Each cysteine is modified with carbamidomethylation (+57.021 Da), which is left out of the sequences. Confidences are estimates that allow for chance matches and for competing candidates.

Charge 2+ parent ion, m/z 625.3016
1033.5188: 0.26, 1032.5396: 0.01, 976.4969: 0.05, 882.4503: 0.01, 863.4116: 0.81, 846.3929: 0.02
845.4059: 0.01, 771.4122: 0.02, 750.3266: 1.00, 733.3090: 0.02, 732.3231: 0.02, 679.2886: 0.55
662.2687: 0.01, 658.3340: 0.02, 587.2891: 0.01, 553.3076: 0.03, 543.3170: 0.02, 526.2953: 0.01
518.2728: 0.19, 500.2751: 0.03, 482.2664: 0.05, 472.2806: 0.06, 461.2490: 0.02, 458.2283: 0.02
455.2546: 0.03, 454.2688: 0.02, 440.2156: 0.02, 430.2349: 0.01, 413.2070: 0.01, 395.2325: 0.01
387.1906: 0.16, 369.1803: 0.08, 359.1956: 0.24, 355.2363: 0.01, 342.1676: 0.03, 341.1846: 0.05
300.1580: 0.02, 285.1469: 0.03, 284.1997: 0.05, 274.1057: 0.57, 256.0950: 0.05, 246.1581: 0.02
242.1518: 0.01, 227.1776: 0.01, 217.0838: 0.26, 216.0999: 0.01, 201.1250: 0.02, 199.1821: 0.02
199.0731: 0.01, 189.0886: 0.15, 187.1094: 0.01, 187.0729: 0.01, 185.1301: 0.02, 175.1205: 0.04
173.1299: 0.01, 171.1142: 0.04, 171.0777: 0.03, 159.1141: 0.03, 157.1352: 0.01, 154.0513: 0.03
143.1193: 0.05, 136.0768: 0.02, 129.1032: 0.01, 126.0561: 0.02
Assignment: SEGLLACGTN[Deamidated]AR (very high, 99%)
Elemental formula: C49H84N16O20S; Error: +9.4 ppm; Source protein: Semaphorin-7A (SEMA7A, O75326); Protein positions: 137-148; Protein's organism: Homo sapiens; Observed mass: 1248.589 Da
Fragment assignments:
internal GL-CO: 143.1193
internal LA-CO: 157.1352
internal GL: 171.1142
y1: 175.1205
internal LA: 185.1301
internal EG: 187.0729
a2: 189.0886
b2-H2O: 199.0731
internal LL-CO: 199.1821
b2: 217.0838
internal LL: 227.1776
y2: 246.1581
b3-H2O: 256.0950
b3: 274.1057
internal GLL: 284.1997
internal EGL: 300.1580
internal GLLA: 355.2363
a4: 359.1956
b4-H2O: 369.1803
b4: 387.1906
a5: 472.2806
b5-H2O: 482.2664
b5: 500.2751
b6-H2O: 553.3076
y6-NH3: 662.2687
y6: 679.2886
y7: 750.3266
y8-H2O: 845.4059
y8-NH3: 846.3929
y8: 863.4116
y9: 976.4969
y10: 1033.5188

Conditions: Sample source (organism): Homo sapiens. Proteolytic enzyme: trypsin. Precursors were fragmented using HCD.